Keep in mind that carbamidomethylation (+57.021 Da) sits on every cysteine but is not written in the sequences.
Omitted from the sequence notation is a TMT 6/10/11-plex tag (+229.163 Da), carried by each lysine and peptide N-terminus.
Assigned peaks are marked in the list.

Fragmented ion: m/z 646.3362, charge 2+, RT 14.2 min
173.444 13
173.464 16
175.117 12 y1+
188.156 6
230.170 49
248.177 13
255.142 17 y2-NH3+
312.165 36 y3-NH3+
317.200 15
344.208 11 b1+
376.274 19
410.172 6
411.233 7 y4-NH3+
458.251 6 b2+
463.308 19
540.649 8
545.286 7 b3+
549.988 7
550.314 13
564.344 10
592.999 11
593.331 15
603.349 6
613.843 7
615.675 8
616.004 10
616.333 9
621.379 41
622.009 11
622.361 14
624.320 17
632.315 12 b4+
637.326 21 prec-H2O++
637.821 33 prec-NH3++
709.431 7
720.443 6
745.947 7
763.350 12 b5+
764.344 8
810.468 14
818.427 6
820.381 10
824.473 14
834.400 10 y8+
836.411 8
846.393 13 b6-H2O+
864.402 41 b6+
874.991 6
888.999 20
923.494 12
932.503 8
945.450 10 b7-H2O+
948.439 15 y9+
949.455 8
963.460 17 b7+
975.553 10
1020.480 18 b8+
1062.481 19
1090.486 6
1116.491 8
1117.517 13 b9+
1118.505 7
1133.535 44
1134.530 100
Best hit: NNSSMTVGPR - confident
Modified residues: only the fixed ones | Chemical formula: C49[13C]4H91N16[15N]O18S | Calculated monoisotopic mass: 1290.6553 Da | Precursor error: +2.0 ppm | Matched intensity: 32% | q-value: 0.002 | Measured neutral mass: 1290.658 Da | Specificity: one end was not made by the enzyme | Order taken from the database: none

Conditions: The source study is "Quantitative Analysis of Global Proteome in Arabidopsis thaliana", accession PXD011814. The sample under study is from Arabidopsis thaliana. Recorded for this sample: material: seedling. Digestion: trypsin. Peptides were fragmented with HCD and the spectra were recorded on Q Exactive.